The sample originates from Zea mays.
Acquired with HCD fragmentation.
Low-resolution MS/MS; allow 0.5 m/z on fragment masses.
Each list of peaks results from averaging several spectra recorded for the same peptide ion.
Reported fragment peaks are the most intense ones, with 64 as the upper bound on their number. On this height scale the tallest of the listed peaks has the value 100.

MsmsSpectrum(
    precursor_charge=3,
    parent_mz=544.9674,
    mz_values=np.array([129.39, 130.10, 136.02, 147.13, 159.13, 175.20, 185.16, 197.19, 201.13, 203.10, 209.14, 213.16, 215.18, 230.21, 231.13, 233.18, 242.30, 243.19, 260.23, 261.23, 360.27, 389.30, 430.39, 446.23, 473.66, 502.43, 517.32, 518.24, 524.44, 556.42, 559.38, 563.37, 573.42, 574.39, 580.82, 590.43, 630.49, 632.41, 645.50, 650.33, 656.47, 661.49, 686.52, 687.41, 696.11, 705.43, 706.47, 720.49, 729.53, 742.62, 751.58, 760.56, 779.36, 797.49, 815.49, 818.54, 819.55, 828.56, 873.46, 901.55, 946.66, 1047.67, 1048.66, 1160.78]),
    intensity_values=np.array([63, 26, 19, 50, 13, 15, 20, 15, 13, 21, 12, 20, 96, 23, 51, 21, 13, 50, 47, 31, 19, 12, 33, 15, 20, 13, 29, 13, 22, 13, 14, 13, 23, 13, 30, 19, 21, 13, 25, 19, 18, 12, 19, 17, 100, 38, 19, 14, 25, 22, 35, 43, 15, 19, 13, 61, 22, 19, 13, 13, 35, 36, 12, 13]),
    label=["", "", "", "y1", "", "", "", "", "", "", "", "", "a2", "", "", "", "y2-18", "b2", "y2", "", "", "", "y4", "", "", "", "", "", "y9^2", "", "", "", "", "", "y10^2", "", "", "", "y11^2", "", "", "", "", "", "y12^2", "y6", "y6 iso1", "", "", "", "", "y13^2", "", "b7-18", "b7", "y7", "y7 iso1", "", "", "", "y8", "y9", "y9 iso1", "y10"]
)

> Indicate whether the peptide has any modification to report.
Yes, the peptide carries carbamidomethylation on C9.

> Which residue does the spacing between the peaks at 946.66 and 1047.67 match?
Between the peaks lies a gap of 101.01, matching threonine (T), for which the residue mass is 101.05.

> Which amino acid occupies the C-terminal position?
Lysine, symbol K.

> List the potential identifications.
IETELTKIC(cam)DGILK
Confidence: high, 99%

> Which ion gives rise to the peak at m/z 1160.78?
m/z 1160.78 is y10: the last 10 residues (LTKICDGILK), charge 1+.

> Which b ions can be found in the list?
b2 and b7.